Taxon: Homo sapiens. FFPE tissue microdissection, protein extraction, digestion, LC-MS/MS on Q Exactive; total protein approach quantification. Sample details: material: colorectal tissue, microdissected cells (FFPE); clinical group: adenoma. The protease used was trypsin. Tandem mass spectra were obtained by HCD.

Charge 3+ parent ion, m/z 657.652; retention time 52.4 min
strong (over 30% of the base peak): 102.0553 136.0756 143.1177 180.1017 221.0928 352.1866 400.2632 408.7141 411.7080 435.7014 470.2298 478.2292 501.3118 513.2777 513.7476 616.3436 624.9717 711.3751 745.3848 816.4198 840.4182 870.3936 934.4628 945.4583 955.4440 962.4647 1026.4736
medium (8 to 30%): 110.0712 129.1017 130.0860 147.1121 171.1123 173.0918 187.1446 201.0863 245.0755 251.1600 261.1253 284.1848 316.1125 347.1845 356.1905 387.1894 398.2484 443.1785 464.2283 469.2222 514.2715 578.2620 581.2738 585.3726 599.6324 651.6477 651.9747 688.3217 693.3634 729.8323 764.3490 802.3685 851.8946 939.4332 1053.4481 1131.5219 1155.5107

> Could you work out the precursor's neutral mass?
The calculation (m/z − 1.00728) × 3 returns 1969.934 Da.

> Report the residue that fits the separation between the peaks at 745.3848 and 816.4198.
Subtraction gives 71.0350, which matches the residue mass of alanine (A) (71.0371).

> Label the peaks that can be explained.
y1 +K 147.1121
y3 +PR 400.2632
y4 +T 501.3118
y4(2+) 251.1600
y5 +D 616.3436
y6 +E 745.3848
y7 +A 816.4198
y7(2+) 408.7141
y8 +E 945.4583
y10 +DA 1131.5219
y13(2+) +PTE 729.8323
b3 +RIQ 398.2484
b4 +D 513.2777
b6 +PT 711.3751
b6(2+) 356.1905
b7 +E 840.4182
b8 +D 955.4440
b8(2+) 478.2292
b9 +A 1026.4736
b9(2+) 513.7476
b10 +E 1155.5107
b10(2+) 578.2620
y1-18 129.1017
y1-17 130.0860
y8-18(2+) 464.2283
b6-18 693.3634
b6-18(2+) 347.1845
b7-18(2+) 411.7080
b8-18(2+) 469.2222
precursor-18(3+) 651.6477
precursor-17(3+) 651.9747
int. AE-28 173.0918
int. AE 201.0863
int. ED 245.0755
int. EDA 316.1125
int. DPTE 443.1785
int. DTPR 470.2298
E immonium 102.0553

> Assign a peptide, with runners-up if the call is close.
RIQDPTEDAEAEDTPRK (prob. 99%)